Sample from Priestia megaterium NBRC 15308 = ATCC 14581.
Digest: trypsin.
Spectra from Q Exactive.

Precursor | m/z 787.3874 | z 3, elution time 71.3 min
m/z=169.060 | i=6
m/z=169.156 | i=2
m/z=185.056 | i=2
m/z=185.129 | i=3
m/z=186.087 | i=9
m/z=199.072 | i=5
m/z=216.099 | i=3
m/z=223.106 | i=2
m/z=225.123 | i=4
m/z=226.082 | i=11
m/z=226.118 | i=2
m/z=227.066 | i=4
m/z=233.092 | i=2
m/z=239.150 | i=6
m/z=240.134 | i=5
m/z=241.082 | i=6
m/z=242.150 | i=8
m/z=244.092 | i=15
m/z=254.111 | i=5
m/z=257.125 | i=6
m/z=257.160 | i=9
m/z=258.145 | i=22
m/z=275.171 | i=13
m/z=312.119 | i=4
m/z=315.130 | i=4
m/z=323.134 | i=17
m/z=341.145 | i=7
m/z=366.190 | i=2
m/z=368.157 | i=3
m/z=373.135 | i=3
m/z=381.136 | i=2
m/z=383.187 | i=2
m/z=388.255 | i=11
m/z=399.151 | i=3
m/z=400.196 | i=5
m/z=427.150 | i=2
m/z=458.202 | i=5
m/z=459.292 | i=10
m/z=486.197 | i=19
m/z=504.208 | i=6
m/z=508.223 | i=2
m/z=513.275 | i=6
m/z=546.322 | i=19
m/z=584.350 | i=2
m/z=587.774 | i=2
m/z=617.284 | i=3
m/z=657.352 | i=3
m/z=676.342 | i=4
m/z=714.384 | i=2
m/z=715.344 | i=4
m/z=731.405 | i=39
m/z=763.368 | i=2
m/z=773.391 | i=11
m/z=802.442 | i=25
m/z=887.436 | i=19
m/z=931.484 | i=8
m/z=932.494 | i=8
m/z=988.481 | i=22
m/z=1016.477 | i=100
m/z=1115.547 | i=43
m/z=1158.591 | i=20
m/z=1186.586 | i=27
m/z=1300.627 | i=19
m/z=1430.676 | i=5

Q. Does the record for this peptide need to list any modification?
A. Yes. To report: cyclisation to pyroglutamate on the N-terminus.

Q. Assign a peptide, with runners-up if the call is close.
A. (pyro)-QAASYIRNEVANEEAGQSALQK (confident)

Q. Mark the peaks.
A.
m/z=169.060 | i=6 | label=?
m/z=169.156 | i=2 | label=?
m/z=185.056 | i=2 | label=?
m/z=185.129 | i=3 | label=int. AL
m/z=186.087 | i=9 | label=int. AN
m/z=199.072 | i=5 | label=?
m/z=216.099 | i=3 | label=int. QS
m/z=223.106 | i=2 | label=?
m/z=225.123 | i=4 | label=?
m/z=226.082 | i=11 | label=int. NE-H2O
m/z=226.118 | i=2 | label=a3
m/z=227.066 | i=4 | label=?
m/z=233.092 | i=2 | label=?
m/z=239.150 | i=6 | label=?
m/z=240.134 | i=5 | label=?
m/z=241.082 | i=6 | label=?
m/z=242.150 | i=8 | label=int. LQ
m/z=244.092 | i=15 | label=int. NE
m/z=254.111 | i=5 | label=b3
m/z=257.125 | i=6 | label=int. AGQ
m/z=257.160 | i=9 | label=y2-H2O
m/z=258.145 | i=22 | label=y2-NH3
m/z=275.171 | i=13 | label=y2
m/z=312.119 | i=4 | label=?
m/z=315.130 | i=4 | label=int. ANE
m/z=323.134 | i=17 | label=b4-H2O
m/z=341.145 | i=7 | label=b4
m/z=366.190 | i=2 | label=?
m/z=368.157 | i=3 | label=?
m/z=373.135 | i=3 | label=int. NEE
m/z=381.136 | i=2 | label=?
m/z=383.187 | i=2 | label=?
m/z=388.255 | i=11 | label=y3
m/z=399.151 | i=3 | label=?
m/z=400.196 | i=5 | label=int. RNE
m/z=427.150 | i=2 | label=?
m/z=458.202 | i=5 | label=?
m/z=459.292 | i=10 | label=y4
m/z=486.197 | i=19 | label=b5-H2O
m/z=504.208 | i=6 | label=b5
m/z=508.223 | i=2 | label=?
m/z=513.275 | i=6 | label=int. IRNE
m/z=546.322 | i=19 | label=y5
m/z=584.350 | i=2 | label=?
m/z=587.774 | i=2 | label=?
m/z=617.284 | i=3 | label=?
m/z=657.352 | i=3 | label=y6-NH3
m/z=676.342 | i=4 | label=?
m/z=714.384 | i=2 | label=y7-NH3
m/z=715.344 | i=4 | label=b13++
m/z=731.405 | i=39 | label=y7
m/z=763.368 | i=2 | label=?
m/z=773.391 | i=11 | label=b7
m/z=802.442 | i=25 | label=y8
m/z=887.436 | i=19 | label=b8
m/z=931.484 | i=8 | label=y9
m/z=932.494 | i=8 | label=y9 isotope
m/z=988.481 | i=22 | label=a9
m/z=1016.477 | i=100 | label=b9
m/z=1115.547 | i=43 | label=b10
m/z=1158.591 | i=20 | label=a11
m/z=1186.586 | i=27 | label=b11
m/z=1300.627 | i=19 | label=b12
m/z=1430.676 | i=5 | label=?